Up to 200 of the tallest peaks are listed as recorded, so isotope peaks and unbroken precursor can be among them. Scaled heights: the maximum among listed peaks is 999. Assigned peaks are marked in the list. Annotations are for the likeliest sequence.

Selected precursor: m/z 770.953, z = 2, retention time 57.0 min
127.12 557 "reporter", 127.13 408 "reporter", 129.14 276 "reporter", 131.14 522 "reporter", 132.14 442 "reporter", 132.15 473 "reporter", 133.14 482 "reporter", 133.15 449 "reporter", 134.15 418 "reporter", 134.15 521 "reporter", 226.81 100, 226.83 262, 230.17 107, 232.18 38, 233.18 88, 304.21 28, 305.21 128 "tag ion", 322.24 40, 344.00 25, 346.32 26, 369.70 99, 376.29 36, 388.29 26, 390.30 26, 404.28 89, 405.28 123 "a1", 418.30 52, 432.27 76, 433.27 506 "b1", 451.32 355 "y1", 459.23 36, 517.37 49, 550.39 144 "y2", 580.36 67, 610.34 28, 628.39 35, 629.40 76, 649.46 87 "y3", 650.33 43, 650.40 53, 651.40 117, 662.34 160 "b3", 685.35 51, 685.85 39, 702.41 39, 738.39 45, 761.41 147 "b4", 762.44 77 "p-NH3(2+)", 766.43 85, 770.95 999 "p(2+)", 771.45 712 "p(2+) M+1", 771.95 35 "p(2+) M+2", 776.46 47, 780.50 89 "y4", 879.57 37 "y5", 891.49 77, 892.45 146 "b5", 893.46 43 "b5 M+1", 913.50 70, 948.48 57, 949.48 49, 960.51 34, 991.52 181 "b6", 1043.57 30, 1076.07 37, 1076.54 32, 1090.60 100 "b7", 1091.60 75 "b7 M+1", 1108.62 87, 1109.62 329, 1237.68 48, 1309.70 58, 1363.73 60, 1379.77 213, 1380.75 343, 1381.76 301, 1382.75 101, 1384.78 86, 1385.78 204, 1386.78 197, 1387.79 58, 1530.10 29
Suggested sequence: [+304.2071]-QNDVMVVK[+304.2071] - secure, 99%
Chemical formula: C55[13C]14H119N13[15N]4O19S
Intensity explained: 66%
Bond coverage: 6 of 7
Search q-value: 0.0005
From protein: General secretion pathway protein GspD (B9G79_01960, A0A1Z3N4L1)
Taxon: Bdellovibrio bacteriovorus
Measured neutral mass: 1539.891 Da
Order taken from the database: N2-D3

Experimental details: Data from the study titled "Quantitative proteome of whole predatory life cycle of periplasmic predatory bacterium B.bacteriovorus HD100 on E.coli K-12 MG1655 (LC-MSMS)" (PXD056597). Sample from Bdellovibrio bacteriovorus HD100. Protease used: trypsin. MS used: Orbitrap Fusion Lumos.